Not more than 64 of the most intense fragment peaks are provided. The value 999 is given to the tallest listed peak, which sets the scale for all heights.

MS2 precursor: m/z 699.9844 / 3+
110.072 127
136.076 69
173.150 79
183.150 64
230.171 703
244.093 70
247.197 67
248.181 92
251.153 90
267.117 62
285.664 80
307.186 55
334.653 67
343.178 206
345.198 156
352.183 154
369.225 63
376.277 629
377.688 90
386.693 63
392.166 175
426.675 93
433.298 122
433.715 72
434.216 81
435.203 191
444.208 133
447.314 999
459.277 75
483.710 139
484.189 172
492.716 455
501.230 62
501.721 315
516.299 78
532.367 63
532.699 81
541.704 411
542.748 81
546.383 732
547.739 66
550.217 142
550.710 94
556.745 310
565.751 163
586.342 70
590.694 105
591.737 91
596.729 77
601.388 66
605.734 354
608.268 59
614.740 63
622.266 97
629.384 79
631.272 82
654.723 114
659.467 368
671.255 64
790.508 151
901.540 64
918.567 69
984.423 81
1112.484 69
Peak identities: y1 (376.277) | y2 (447.314) | y3 (546.383) | y4 (659.467) | y5 (790.508) | y6 (918.567) | b1 (345.198) | b2++ (251.153) | b3++ (334.653) | b4++ (392.166) | b7++ (590.694) | b8++ (654.723) | y6-NH3 (901.540) | b3-H3PO4++ (285.664) | b4-H3PO4++ (343.178) | b5-H3PO4++ (426.675) | b6-H3PO4++ (484.189) | b7-H3PO4++ (541.704) | b8-H3PO4++ (605.734) | b9-H3PO4++ (671.255) | int. DQ (244.093) | cleaved tag (230.171)
Leading candidate: [TMT6plex]-DRS[Phospho]DS[Phospho]DDQMLVAK[TMT6plex] [confident]
Formula: C74[13C]8H140N20[15N]2O35P2S
Calculated monoisotopic mass: 2096.9256 Da
Precursor mass error: +2.7 ppm
Protein: G patch domain-containing protein 2 (Gpatch2, Q7TQC7)
Protein's organism: Mus musculus
Order not fixed by the main ion series: S5-D7

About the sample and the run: The origin of the sample is Mus musculus. Recorded for this sample: strain: C57BL/6J; material: pancreatic islets.